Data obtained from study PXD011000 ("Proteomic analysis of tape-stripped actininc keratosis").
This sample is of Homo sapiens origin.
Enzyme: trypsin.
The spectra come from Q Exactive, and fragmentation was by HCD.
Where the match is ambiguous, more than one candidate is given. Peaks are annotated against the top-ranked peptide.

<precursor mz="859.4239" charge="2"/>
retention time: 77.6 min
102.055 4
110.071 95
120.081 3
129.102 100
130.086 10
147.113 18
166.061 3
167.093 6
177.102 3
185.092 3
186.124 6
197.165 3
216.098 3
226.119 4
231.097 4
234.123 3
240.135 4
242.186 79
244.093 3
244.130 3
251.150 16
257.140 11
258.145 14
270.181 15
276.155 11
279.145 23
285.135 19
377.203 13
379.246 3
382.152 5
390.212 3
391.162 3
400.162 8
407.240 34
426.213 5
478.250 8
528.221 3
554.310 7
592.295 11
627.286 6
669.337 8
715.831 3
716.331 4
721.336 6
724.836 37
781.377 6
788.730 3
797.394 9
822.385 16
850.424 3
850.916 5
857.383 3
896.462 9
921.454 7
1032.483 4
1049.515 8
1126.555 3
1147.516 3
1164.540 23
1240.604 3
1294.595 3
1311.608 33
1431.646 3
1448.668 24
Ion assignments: 129.102 [a1], 110.071 [Imm-H], 242.186 [a2], 724.836 [y12++], 407.240 [b3], 1311.608 [y11], 1448.668 [y12], 1164.540 [y10], 285.135 [int(HF)], 147.113 [y1], 251.150 [int(LH)], 822.385 [y7], 270.181 [b2], 258.145 [y2-H2O], 377.203 [y3], 257.140 [int(HF-CO)], 592.295 [y5], 276.155 [y2], 130.086 [y1-NH3], 896.462 [b7], 797.394 [b6], 669.337 [b5], 1049.515 [y9], 478.250 [y4], 400.162 [int(HFD)], 921.454 [y8], 554.310 [b4], 781.377 [y13++], 721.336 [y6], 850.916 [precursor-NH3++], 102.055 [Imm-E], 716.331 [y12-H2O++ 13C], 231.097 [int(TE)], 1032.483 [y9-NH3], 1431.646 [y12-NH3], 1240.604 [b10], 715.831 [y12-H2O++], 216.098 [int(NT)], 244.093 [int(DQ)], 1126.555 [b9], 528.221 [int(HFDQ)], 120.081 [Imm-F], 1147.516 [y10-NH3], 391.162 [int(FDQ)], 850.424 [precursor-H2O++], 379.246 [a3]
Ranked matches:
#1 [Carbamidomethyl]-VLHFDQVTENTTEK - 85%
PTMs: carbamidomethylation on the N-terminus
Monoisotopic mass: 1716.8319 Da
Error: +0.8 ppm
Explained intensity: 89%
Cleavages seen: 13 of 13
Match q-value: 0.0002
Source protein: Serpin B4 (SERPINB4, P48594)
Location: 56-69
Protein's organism: Homo sapiens
Measured neutral mass: 1716.833 Da
Residues the ladder does not order: none